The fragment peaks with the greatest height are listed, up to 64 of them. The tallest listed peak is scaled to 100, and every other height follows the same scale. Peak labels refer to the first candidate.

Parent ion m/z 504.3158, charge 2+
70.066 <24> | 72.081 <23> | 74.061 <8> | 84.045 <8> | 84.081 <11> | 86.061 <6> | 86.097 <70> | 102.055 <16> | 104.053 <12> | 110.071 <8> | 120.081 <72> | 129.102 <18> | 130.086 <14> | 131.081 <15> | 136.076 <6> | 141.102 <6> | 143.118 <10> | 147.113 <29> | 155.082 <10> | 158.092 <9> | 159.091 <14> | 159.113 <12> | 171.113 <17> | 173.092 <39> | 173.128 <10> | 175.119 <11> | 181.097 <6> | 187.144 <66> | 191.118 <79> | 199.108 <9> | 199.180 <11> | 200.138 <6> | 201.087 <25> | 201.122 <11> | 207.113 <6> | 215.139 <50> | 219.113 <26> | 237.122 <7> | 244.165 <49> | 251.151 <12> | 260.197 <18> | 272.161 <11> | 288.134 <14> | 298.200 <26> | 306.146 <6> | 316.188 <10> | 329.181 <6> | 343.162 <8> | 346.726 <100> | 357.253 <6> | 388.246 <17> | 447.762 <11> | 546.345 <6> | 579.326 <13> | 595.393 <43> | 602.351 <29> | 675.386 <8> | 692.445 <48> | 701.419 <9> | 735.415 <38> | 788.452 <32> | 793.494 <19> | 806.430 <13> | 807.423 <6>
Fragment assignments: 346.73 y6(2+), 86.10 imm. L/I, 187.14 a2, 215.14 b2, 692.45 y6, 595.39 y5, 298.20 y5(2+), 70.07 imm. P, 793.49 y7, 388.25 y7-H2O(2+), 175.12 y1, 316.19 b3, 158.09 y1-NH3, 74.06 a1
Likeliest peptide: TLTPPIIPR
Est. probability: 0.95
Elemental formula: C47H82N12O12; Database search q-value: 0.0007; Source protein: cGMP-dependent protein kinase (PSYICH_LOCUS9350, A0A9P0D0T9); Location: 848-856; Measured neutral mass: 1006.617 Da

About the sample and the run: The sample is from Psylliodes chrysocephalus. The sample: material: whole body, adult females (pool of 4). Peptides were produced with trypsin as the protease. MS/MS on Q Exactive, fragmentation by HCD.